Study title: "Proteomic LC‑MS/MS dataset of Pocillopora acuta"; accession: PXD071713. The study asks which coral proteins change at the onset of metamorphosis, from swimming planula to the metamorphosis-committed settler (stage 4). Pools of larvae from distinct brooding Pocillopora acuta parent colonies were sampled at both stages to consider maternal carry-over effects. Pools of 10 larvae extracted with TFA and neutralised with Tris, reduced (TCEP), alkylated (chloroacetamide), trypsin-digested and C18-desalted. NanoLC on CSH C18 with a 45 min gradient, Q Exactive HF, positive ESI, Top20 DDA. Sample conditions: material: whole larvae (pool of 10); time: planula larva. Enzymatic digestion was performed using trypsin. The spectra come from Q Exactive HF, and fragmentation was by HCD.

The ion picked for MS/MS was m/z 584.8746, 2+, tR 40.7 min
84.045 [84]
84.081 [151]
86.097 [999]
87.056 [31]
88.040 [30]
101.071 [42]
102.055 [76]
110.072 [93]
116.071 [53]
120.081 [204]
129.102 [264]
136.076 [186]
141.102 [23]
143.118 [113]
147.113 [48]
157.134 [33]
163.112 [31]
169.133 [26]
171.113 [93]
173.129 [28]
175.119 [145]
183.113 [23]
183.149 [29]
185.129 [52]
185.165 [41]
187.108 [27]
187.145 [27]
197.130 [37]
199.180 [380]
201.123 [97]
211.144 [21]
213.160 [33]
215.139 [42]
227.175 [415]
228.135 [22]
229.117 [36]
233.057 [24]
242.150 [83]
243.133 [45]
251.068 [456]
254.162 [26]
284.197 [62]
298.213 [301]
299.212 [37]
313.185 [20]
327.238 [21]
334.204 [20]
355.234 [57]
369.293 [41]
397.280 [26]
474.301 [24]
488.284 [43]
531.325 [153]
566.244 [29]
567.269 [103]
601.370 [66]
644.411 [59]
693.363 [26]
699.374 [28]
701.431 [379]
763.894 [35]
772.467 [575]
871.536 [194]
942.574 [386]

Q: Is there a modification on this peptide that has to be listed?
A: No.

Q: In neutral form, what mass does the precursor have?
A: Neutral mass: 1167.735 Da; formula: (m/z − 1.00728) × 2.

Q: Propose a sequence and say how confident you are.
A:
* LLAVAGLGSIVR [99%]

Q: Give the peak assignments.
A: 86.097 L/I immonium; 143.118 int(AV-CO); 157.134 int(LA-CO); 171.113 int(AV); 173.129 int(SI-CO); 175.119 y_1; 183.113 int(SI-H2O); 185.129 int(LA); 185.165 int(IV-CO); 199.180 a_2; 201.123 int(SI); 213.160 int(IV); 227.175 b_2; 228.135 int(VAG); 242.150 int(AVA); 284.197 int(LAV); 298.213 b_3; 355.234 int(LAVA); 397.280 b_4; 474.301 y_4; 531.325 y_5; 644.411 y_6; 701.431 y_7; 772.467 y_8; 871.536 y_9; 942.574 y_10

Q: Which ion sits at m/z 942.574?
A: m/z 942.574: y_10, the last 10 residues (AVAGLGSIVR), charge 1+.

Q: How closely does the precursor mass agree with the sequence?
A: With a calculated m/z of 584.8742, the error comes to +0.6 ppm.

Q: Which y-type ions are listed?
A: y1, y4, y5, y6, y7, y8, y9 and y10.

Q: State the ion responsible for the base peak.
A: The annotation at m/z 86.097 is L/I immonium, which stands for the immonium ion of leucine or isoleucine.